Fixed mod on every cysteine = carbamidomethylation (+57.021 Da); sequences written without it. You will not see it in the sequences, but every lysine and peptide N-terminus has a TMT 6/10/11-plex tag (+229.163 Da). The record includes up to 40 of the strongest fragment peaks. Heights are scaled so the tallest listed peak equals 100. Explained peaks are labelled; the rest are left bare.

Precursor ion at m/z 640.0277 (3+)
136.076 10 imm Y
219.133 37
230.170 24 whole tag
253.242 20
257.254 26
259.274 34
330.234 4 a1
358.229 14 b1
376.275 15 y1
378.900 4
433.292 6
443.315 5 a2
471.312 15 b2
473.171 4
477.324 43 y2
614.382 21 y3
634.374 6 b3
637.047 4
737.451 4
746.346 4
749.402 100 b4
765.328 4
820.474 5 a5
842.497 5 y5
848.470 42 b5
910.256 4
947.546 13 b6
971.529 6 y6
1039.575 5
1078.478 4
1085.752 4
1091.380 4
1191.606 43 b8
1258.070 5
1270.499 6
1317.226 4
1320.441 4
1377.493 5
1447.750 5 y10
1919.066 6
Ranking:
* QIYDVVEDLHTK | 99%
Formula: C81[13C]8H142N18[15N]2O26; Calculated mass: 1917.0613 Da; Share of listed intensity explained: 66%; Taxon: Mytilus galloprovincialis; Measured neutral mass: 1917.061 Da

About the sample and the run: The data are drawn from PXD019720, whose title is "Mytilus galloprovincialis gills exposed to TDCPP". organism=Mytilus galloprovincialis. Protease for the digest: trypsin. Run on LTQ Orbitrap Elite.